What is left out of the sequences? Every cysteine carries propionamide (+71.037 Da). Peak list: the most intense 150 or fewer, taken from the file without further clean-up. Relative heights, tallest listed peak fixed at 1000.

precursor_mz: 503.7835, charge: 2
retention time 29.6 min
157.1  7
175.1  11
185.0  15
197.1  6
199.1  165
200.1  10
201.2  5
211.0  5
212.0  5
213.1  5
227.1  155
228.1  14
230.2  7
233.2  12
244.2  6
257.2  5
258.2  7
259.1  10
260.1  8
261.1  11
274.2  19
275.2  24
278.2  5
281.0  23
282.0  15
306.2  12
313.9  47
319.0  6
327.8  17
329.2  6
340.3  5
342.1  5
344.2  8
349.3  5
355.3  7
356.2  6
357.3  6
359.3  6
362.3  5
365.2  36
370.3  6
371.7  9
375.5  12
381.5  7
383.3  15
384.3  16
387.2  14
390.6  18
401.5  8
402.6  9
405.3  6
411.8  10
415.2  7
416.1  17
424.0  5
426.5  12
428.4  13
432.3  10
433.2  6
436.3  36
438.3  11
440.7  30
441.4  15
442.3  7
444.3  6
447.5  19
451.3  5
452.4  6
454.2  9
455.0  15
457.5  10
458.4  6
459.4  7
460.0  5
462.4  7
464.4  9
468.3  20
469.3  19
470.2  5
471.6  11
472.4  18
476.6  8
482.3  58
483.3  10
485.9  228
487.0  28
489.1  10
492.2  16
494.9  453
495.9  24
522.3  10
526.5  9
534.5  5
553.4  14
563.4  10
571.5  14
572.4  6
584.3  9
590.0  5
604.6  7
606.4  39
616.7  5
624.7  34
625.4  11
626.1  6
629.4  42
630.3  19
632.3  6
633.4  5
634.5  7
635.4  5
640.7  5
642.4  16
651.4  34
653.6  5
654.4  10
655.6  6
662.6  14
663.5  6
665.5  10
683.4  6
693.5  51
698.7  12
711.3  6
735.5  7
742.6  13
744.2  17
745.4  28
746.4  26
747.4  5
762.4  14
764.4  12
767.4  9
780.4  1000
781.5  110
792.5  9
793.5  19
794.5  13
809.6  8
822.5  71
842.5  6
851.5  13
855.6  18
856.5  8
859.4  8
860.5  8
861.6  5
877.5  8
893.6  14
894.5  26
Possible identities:
1) LISSVAASMK (confidence 0.99)
Error: -0.4 ppm
Residues whose order the peaks leave open: V5-A6, S8-K10
Annotated peaks: 780.4 [y8]; 494.9 [parent-H2O²⁺]; 199.1 [a2]; 227.1 [b2]; 781.5 [y8 M+1]; 482.3 [b5-H2O]; 693.5 [y7]; 606.4 [y6]; 436.3 [y4]; 365.2 [y3]; 483.3 [b5-H2O M+1]

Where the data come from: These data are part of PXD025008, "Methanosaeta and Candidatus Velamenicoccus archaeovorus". Protease for the digest: trypsin. The instrument was LTQ Orbitrap Velos, and the fragmentation method was CID. Fragment masses are of low resolution, good to about 0.5 m/z.